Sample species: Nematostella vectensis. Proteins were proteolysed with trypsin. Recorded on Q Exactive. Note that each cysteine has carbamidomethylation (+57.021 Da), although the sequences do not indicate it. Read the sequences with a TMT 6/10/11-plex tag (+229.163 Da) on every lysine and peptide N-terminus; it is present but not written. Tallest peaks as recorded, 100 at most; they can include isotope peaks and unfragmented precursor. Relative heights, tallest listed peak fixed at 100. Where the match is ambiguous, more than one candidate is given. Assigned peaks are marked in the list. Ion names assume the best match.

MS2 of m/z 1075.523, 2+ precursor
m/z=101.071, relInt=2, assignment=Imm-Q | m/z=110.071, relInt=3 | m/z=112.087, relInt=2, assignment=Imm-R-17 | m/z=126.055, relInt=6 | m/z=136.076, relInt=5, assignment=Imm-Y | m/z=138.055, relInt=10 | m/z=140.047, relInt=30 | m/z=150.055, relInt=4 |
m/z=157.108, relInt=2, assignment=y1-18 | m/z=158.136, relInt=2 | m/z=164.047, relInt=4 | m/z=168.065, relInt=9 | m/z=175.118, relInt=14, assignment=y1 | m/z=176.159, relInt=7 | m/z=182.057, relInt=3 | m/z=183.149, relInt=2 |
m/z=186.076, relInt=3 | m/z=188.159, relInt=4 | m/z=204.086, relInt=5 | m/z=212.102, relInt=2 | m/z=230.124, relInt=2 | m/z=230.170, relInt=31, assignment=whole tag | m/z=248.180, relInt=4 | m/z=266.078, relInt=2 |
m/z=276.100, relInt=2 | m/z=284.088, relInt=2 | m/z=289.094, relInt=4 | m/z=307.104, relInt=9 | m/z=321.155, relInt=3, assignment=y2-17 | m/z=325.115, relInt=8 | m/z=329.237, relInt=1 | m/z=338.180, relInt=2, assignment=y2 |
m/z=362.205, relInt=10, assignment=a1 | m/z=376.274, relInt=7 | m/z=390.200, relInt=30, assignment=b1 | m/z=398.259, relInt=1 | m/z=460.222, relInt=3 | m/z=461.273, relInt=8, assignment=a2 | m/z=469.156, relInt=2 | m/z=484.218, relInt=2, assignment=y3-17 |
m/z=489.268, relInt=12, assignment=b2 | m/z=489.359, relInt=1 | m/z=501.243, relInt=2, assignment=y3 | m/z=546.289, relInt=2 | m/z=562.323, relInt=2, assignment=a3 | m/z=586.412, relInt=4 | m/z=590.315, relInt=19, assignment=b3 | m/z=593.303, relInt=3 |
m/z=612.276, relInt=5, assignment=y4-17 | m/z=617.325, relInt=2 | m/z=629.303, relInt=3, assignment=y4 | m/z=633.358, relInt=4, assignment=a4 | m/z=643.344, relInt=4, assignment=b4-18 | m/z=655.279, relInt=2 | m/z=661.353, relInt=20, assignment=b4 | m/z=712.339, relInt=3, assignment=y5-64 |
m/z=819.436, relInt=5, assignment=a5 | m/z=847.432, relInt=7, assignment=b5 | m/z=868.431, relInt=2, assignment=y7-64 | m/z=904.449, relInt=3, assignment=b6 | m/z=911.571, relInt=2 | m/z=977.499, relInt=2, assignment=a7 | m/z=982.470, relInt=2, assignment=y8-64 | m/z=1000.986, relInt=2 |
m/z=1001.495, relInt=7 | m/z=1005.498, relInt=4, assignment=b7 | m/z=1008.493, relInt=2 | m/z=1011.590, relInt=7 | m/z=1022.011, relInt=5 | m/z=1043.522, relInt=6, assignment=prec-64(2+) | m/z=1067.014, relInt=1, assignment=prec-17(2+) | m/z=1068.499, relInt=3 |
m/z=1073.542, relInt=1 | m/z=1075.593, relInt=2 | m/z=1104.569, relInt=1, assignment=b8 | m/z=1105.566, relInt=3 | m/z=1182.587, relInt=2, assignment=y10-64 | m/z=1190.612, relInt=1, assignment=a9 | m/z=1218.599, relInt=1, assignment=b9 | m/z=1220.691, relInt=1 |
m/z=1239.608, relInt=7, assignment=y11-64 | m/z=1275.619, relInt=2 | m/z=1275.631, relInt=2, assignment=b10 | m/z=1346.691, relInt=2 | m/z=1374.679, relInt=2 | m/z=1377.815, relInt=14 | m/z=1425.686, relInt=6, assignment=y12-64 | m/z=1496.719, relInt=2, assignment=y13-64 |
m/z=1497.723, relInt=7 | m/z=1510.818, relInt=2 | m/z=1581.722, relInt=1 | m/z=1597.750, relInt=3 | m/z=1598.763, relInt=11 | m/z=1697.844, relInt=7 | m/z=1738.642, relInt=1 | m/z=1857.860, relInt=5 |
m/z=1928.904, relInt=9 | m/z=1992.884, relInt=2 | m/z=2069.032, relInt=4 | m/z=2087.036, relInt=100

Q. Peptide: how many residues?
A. Residues: 16.

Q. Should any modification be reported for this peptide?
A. Yes, it is modified: oxidation on M12.

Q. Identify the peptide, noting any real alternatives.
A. CVTAWGTVNGVM[+15.9949]QYYR
Estimated confidence: firm, 99%
Also possible: none

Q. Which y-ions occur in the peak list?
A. y1, y2, y3 and y4.